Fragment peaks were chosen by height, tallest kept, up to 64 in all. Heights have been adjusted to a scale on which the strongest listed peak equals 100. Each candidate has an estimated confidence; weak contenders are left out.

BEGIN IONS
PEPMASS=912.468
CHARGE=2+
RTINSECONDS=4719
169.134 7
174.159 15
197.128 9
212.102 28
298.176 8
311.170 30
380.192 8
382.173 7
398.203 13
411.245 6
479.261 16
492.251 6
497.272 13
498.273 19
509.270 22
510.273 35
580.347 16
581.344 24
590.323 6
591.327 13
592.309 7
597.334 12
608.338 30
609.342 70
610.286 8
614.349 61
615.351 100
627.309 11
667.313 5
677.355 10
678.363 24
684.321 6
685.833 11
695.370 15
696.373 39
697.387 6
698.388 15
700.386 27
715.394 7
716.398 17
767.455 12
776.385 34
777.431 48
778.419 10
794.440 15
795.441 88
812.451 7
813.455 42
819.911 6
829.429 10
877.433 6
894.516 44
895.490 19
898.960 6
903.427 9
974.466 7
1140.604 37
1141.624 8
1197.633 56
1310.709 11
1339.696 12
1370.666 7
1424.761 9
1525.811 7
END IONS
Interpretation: NPSTNLGPTLEPEEVVK (99%)
Mods: none
Formula: C79H130N20O29
Explained intensity: 16%
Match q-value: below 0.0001
Precursor neutral mass: 1822.921 Da
Residues whose order the peaks leave open: N1-P2, P8-L10, P12-K17
Interpreted peaks: 700.386 (y6); 829.429 (y7); 1140.604 (y10); 1197.633 (y11); 1310.709 (y12); 1424.761 (y13); 1525.811 (y14); 212.102 (b2); 627.309 (b6); 382.173 (b4-H2O); 610.286 (b6-NH3)

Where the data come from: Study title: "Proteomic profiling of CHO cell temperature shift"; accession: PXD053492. The sample was taken from Cricetulus griseus. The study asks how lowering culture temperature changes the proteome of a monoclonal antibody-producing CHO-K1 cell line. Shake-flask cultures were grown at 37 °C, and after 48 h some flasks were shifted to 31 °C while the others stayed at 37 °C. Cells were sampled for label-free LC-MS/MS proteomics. Experimental condition: strain: CHO-K1 (monoclonal antibody producing); material: cells; medium: SFM-II; treatment: temperature shift to 31 °C. Proteins were proteolysed with trypsin. MS/MS on Orbitrap Eclipse, fragmentation by HCD.